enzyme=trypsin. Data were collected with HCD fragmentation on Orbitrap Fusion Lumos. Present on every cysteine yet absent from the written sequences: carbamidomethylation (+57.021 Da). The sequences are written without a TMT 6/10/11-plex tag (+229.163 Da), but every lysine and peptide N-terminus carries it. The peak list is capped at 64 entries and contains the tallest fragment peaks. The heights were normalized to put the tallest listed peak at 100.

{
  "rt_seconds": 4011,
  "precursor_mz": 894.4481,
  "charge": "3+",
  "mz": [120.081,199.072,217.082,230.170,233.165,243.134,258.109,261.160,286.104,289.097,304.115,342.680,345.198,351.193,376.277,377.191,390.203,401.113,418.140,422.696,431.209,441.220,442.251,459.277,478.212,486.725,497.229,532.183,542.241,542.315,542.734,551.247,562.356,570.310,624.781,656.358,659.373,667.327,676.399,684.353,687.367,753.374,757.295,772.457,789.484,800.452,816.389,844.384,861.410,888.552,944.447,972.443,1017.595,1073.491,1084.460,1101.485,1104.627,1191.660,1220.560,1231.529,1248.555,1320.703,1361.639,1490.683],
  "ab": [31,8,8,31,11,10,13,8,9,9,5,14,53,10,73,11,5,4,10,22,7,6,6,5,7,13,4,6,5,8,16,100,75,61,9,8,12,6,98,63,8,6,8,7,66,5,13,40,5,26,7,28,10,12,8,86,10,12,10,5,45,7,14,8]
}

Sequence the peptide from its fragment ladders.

The 3+ precursor at m/z 894.4481 corresponds to a neutral mass of 2680.322 Da.

The y ions, taken from the C-terminus, build up from water plus a proton (19.018):
y1 376.277: +357.259 = K(+229.16)
y2 562.356: +186.079 = W
y3 676.399: +114.043 = N
y4 789.484: +113.085 = L/I
y5 888.552: +99.068 = V
y6 1017.595: +129.043 = E
y7 1104.627: +87.032 = S
y8 1191.660: +87.033 = S
y9 1320.703: +129.043 = E
Between the last y ion and the whole peptide (MH+): 1360.63 = an unresolved gap

b ions, from the N-terminus, starting at a proton (1.007):
b1 345.198: +344.191 = D with the terminal +229.16
b2 442.251: +97.053 = P
b3 570.310: +128.059 = Q
b4 684.353: +114.043 = N
b5 844.384: +160.031 = C(+57.02)
b6 972.443: +128.059 = Q
b7 1101.485: +129.042 = E
b8 1248.555: +147.070 = F
b9 1361.639: +113.084 = L/I
b10 1490.683: +129.044 = E

Sequence matched: DPQNCQEFLESSEVINWK (theoretical mass 2680.321 Da). The mass differences alone cannot distinguish L from I.

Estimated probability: 99%
Peaks accounted for: 120.081 imm F, 199.072 int ES-H2O, 217.082 int ES, 230.170 whole tag, 233.165 int FL-CO, 243.134 int LE, 258.109 int QE, 261.160 int FL, 286.104 int ESS-H2O, 289.097 int CQ, 304.115 int ESS, 345.198 b1, 376.277 y1, 390.203 int EFL, 418.140 int CQE, 442.251 b2, 532.183 int NCQE, 542.315 a3, 562.356 y2, 570.310 b3, 656.358 a4, 659.373 y3-NH3, 667.327 b4-NH3, 676.399 y3, 684.353 b4, 757.295 int PQNCQE, 772.457 y4-NH3, 789.484 y4, 816.389 a5, 844.384 b5, 888.552 y5, 944.447 a6, 972.443 b6, 1017.595 y6, 1073.491 a7, 1084.460 b7-NH3, 1101.485 b7, 1104.627 y7, 1191.660 y8, 1220.560 a8, 1231.529 b8-NH3, 1248.555 b8, 1320.703 y9, 1361.639 b9, 1490.683 b10